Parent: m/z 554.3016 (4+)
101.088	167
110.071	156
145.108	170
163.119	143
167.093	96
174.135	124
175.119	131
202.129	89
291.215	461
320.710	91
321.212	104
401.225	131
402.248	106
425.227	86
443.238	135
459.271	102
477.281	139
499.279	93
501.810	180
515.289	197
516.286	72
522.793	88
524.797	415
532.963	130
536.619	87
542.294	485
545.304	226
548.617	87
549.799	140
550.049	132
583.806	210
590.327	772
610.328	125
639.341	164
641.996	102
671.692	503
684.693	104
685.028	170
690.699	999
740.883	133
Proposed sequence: [iTRAQ4plex]-GPSGPQGIRGDK[iTRAQ4plex]GEP[Oxidation]GEK[iTRAQ4plex] (confidence 90%)
Monoisotopic mass: 2213.1766 Da
Explained intensity: 57%
Protein match: Collagen alpha-2(I) chain (COL1A2, P08123)
Residues: 997-1014
Protein's organism: Homo sapiens
Interpreted peaks:
mz,ion
590.33,y4
671.69,y17^3+
542.29,b14^3+
291.22,y1
524.80,y7^2+
583.81,b11^2+
145.11,whole tag
639.34,y16^3+
549.80,precursor-H2O^4+
477.28,y3
443.24,b4
550.05,precursor-NH3^4+
610.33,y15^3+
174.14,a1
402.25,y2-H2O
642.00,b17^3+
459.27,y3-H2O
499.28,b13^3+
202.13,b1
425.23,b4-H2O
516.29,y12^3+

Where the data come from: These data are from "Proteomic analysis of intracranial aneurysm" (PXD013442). Derived from Homo sapiens. Experimental condition: material: brain vessel tissue; groups in itraq mix: control and three intracranial aneurysm subgroups (pooled). Digested with trypsin. MS/MS on LTQ Orbitrap, fragmentation by HCD.